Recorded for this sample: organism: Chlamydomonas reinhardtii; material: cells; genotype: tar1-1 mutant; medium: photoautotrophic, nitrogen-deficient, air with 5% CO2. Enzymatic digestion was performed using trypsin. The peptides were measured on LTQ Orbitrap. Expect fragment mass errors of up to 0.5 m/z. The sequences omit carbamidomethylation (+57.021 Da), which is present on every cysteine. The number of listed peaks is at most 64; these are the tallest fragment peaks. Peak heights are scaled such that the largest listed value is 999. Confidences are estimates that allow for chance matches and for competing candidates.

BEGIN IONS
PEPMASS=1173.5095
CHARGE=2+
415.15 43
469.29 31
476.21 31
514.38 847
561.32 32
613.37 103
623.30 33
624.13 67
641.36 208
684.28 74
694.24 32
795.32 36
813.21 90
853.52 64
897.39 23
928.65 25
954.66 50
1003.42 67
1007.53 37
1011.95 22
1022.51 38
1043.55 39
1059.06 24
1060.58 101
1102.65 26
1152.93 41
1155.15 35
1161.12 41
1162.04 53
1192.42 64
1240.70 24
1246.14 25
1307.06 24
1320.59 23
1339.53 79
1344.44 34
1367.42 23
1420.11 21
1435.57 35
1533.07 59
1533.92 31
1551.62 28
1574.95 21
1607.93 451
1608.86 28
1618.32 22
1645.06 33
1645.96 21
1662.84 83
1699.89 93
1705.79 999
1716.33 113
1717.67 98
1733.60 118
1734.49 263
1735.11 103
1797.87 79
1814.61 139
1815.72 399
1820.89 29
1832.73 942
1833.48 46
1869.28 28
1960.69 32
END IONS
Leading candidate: ILNGQDPGPDS(+79.97)EDDEAVPEIR
Match confidence: 99%
Elemental formula: C94H149N26O42P | Calculated monoisotopic mass: 2345.0060 Da | Precursor mass error: -0.7 ppm | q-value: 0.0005 | Residues the ladder does not order: G4-Q5, P7-G8, P9-D10, S11-E12, P18-R21
Matched peaks: 1705.79 [y15], 1832.73 [b17], 514.38 [y4], 1607.93 [y15-H3PO4], 1815.72 [b17-NH3], 1734.49 [b17-H3PO4], 641.36 [b6], 1814.61 [b17-H2O], 1733.60 [b16], 613.37 [y5], 1060.58 [y19^2], 813.21 [y7], 1662.84 [b15], 1339.53 [y11], 684.28 [y6], 1003.42 [y18^2], 624.13 [b6-NH3], 853.52 [y15^2], 954.66 [y18-H3PO4^2], 1043.55 [y9], 1007.53 [b10], 1435.57 [b14-H3PO4], 623.30 [b6-H2O], 1960.69 [b19-H3PO4], 1820.89 [y16], 1608.86 [y15-H3PO4 M+1], 1551.62 [y13], 928.65 [y8], 1320.59 [b13-H3PO4]